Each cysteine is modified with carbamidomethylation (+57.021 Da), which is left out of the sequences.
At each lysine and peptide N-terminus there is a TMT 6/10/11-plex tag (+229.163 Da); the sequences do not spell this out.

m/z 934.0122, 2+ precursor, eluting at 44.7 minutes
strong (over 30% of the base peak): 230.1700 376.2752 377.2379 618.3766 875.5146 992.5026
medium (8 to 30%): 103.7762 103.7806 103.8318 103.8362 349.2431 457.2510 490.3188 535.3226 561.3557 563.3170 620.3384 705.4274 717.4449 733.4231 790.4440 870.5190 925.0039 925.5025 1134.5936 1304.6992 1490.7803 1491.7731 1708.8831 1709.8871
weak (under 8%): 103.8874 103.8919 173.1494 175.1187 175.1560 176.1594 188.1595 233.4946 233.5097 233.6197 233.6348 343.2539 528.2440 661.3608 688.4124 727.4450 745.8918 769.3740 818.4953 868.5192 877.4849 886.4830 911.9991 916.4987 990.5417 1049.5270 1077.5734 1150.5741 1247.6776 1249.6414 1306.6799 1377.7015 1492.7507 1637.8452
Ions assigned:
mz,ion
376.2752,y1
490.3188,y2
561.3557,y3
618.3766,y4
717.4449,y5
818.4953,y6
875.5146,y7
990.5417,y8
1077.5734,y9
1134.5936,y10
1247.6776,y11
1304.6992,y12
1490.7803,y13
745.8918,y13^2
377.2379,b1
563.3170,b2
620.3384,b3
733.4231,b4
790.4440,b5
877.4849,b6
992.5026,b7
1049.5270,b8
1150.5741,b9
1249.6414,b10
1377.7015,b12
349.2431,a1
535.3226,a2
705.4274,a4
925.0039,prec-H2O^2
925.5025,prec-NH3^2
230.1700,intact tag
1491.7731,y13+i
Potential peptides:
1. FWGLGSDGTVGANK (confidence 99%)
Mods: only the fixed ones
Elemental formula: C79[13C]8H133N19[15N]2O24
Precursor mass error: +3.1 ppm
Intensity explained: 77%
Backbone bonds with an ion: 13 of 13
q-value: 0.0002
Organism: Oceanidesulfovibrio marinus
Neutral mass: 1866.010 Da
Stretches of unproven order: none

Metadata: The sample was taken from Oceanidesulfovibrio marinus. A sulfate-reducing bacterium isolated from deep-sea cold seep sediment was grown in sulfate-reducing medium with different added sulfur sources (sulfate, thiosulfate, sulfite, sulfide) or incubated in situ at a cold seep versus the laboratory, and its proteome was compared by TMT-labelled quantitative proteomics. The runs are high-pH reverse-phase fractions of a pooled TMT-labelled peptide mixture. The sample: run type: fraction series; strain: CS1; material: cells. Digested with trypsin. Instrument used: Q Exactive Plus. Fragmentation used: HCD.